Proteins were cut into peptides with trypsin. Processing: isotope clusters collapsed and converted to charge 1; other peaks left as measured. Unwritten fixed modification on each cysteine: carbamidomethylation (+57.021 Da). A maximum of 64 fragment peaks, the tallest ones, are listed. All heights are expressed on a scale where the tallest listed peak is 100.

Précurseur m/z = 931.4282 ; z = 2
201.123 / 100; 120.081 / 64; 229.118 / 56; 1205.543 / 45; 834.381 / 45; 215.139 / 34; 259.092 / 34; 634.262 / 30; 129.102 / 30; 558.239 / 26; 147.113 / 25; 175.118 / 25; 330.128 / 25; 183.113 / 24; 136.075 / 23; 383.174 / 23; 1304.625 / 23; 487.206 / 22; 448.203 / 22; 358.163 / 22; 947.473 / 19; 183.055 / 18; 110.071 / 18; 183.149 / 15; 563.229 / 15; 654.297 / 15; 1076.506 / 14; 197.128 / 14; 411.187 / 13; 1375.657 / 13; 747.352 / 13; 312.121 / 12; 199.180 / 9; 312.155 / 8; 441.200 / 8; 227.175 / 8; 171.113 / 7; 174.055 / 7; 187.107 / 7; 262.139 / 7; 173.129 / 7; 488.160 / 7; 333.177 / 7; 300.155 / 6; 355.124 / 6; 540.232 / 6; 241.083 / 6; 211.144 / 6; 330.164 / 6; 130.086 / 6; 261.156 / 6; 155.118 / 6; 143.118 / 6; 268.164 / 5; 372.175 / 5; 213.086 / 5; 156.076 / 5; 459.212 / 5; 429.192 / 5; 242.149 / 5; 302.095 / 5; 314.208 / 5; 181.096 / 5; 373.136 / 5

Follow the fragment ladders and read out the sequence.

Precursor m/z = 931.4282, charge = 2+, neutral mass = 1860.842 Da.

y ions in order from the C-terminus, measured from water plus a proton (19.018):
y1 147.113: +128.095 = K
y2 262.139: +115.026 = D
y3 333.177: +71.038 = A
y4 448.203: +115.026 = D
y5 563.229: +115.026 = D
y6 634.262: +71.033 = A
y7 747.352: +113.090 = L/I
y8 834.381: +87.029 = S
y9 947.473: +113.092 = L/I
y10 1076.506: +129.033 = E
y11 1205.543: +129.037 = E
y12 1304.625: +99.082 = V
y13 1375.657: +71.032 = A
Gap from the last y ion to MH+: 486.19 = a gap (residues unknown)

Beginning at a proton (1.007), read the b ions from the N-terminus:
b2 229.118: +228.111 = tentatively D + L/I, or E + V, or M + P, order unknown
b3 358.163: +129.045 = E
b4 487.206: +129.043 = E
b5 558.239: +71.033 = A

These singly charged ions give only part of the sequence: [gap 228.111]EEAVEELSLADDADK. L stands for leucine or isoleucine, which have the same mass.

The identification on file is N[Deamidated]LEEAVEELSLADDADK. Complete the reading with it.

N[Deamidated]L accounts for the 228.111 gap (calc. 228.111).
Whole peptide: calculated 1860.848 Da, measured 1860.842.

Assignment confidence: very strong, 98%
Labelled peaks:
y_1 147.113
y_2 262.139
y_3 333.177
y_4 448.203
y_5 563.229
y_6 634.262
y_7 747.352
y_8 834.381
y_9 947.473
y_10 1076.506
y_11 1205.543
y_12 1304.625
y_13 1375.657
b_2 229.118
b_3 358.163
b_4 487.206
b_5 558.239
y_1-H2O 129.102
y_1-NH3 130.086
b_5-H2O 540.232
a_2 201.123
a_3 330.164
internal AV-CO 143.118
internal AV 171.113
internal EE-H2O 241.083
internal EE 259.092
internal EAV 300.155
internal ADD 302.095
internal EEA-H2O 312.121
internal LSL 314.208
internal EEA 330.128
internal LEE 372.175
internal ADDA 373.136